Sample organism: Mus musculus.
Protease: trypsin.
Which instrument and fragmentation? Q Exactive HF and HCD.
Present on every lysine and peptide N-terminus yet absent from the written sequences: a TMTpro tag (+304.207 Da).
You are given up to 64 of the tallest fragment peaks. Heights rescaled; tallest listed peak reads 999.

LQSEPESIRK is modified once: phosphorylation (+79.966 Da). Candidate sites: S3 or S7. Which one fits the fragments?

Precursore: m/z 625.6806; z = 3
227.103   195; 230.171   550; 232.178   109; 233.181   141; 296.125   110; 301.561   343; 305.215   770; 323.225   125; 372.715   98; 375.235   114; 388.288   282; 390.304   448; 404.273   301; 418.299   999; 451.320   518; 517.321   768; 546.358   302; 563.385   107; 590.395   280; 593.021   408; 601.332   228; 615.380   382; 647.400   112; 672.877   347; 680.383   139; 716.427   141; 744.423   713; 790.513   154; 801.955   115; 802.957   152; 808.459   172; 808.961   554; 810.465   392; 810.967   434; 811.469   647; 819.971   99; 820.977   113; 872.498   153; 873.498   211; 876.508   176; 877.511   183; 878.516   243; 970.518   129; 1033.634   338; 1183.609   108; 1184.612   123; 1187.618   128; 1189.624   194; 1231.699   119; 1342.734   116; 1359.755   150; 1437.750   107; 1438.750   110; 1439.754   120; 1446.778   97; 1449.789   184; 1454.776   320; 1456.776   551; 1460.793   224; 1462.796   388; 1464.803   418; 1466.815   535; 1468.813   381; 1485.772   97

Localized to S3: LQS(ph)EPESIRK. Supporting ion data: y4 2+ at 404.273, y6 2+ at 517.321 and y6 at 1033.634. Fit: S3, not S7.

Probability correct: 0.99
Peaks accounted for:
ion	m/z
y1	451.320
y4 2+	404.273
y6	1033.634
y6 2+	517.321
b1	418.299
b2	546.358
y2-NH3	590.395
y4-NH3	790.513
y8-H3PO4	1231.699
y9-H3PO4	1359.755
y9-H3PO4 2+	680.383
b3-H3PO4	615.380
b4-H3PO4	744.423
b6-H3PO4	970.518
a1	390.304
p-H3PO4 3+	593.021
tag ion	305.215